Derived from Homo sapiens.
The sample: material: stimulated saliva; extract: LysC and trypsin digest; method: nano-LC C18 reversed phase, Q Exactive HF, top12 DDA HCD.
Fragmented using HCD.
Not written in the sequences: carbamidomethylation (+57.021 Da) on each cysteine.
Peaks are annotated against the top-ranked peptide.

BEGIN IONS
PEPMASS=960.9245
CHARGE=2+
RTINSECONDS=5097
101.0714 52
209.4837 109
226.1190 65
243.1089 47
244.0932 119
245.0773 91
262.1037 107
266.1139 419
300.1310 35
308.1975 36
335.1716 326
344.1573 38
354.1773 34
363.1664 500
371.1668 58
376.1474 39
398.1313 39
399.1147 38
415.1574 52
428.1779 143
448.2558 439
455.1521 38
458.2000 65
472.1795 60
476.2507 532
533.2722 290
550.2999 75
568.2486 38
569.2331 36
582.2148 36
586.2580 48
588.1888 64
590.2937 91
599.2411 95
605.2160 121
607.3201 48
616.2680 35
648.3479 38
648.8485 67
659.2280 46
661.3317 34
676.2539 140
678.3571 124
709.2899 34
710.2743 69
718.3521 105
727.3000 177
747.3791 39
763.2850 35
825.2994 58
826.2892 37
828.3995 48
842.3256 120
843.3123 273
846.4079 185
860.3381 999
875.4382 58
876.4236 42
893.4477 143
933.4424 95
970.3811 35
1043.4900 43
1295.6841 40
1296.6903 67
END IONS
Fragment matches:
imm(Q): 101.0714
int QP: 226.1190
int NQ: 243.1089
y2-H2O: 244.0932
y2-NH3: 245.0773
y2: 262.1037
b3: 266.1139
int GNQ: 300.1310
int PPL: 308.1975
a4: 335.1716
int QQS: 344.1573
b4: 363.1664
int GGQQ: 371.1668
y3: 376.1474
y4-H2O: 415.1574
int PSAGD: 428.1779
a5: 448.2558
b5: 476.2507
b6: 533.2722
int PPLGGQ: 550.2999
y6-NH3: 588.1888
b7: 590.2937
y6: 605.2160
y7-NH3: 659.2280
y7: 676.2539
b8: 718.3521
y8: 763.2850
b9-H2O: 828.3995
y9-H2O: 842.3256
y9-NH3: 843.3123
b9: 846.4079
y9: 860.3381
b10: 933.4424
y10-H2O: 970.3811
b11-H2O: 1043.4900
Proposed peptide: [-17.0265]-QGPPLGGQQSQPSAGDGNQD [almost certain]
Modifications: cyclisation to pyroglutamate on the N-terminus
Precursor mass error: +5.1 ppm
Cleavages seen: 14 of 19
Precursor neutral mass: 1919.834 Da
Residues whose order the peaks leave open: Q1-P3, G15-G17, Q19-D20